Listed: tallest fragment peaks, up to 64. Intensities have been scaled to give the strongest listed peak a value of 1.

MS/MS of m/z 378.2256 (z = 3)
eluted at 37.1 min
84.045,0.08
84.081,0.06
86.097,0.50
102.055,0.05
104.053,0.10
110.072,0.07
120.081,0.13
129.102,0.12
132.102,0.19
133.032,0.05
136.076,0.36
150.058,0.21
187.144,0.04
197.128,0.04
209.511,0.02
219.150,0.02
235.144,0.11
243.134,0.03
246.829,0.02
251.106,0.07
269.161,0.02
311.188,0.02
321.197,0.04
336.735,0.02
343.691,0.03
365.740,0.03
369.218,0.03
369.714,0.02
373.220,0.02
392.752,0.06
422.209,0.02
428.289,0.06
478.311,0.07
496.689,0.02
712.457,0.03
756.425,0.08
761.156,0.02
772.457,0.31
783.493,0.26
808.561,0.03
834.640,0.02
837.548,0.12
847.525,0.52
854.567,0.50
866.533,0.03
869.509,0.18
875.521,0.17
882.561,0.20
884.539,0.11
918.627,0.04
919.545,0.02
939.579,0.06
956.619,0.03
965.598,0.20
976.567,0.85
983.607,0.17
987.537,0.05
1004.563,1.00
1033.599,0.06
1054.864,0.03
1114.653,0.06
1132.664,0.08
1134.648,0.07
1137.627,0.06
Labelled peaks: 150.06 (y1 +M), 251.11 (y2 +T), 976.57 (y8), 783.49 (b6), 882.56 (b7 +V), 983.61 (b8 +T), 965.60 (b8-H2O), 854.57 (a7), 1132.66 (precursor), 84.05 (imm(Q-NH3)), 84.08 (imm(K-NH3)), 86.10 (imm(L/I)), 104.05 (imm(M))
Call: RRKTLQVTM, 98%
Chemical formula: C47H89N17O13S | Monoisotopic mass: 1131.6546 Da | Mass error: +0.3 ppm | Explained intensity: 41% | Cleavages seen: 4 of 8 | Protein match: Tudor domain-containing protein 3 (TDRD3, Q9H7E2) | Position in protein: 111-119 | Precursor neutral mass: 1131.655 Da | Residues whose order the peaks leave open: R2-Q6

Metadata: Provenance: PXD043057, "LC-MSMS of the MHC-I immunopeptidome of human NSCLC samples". The origin of the sample is Homo sapiens. Experimental condition: material: lung tumor tissue; clinical group: non-small cell lung carcinoma; extract: MHC class I immunoprecipitation (W6/32), eluted peptides. No protease was used to prepare these peptides. Analysis was carried out on orbitrap.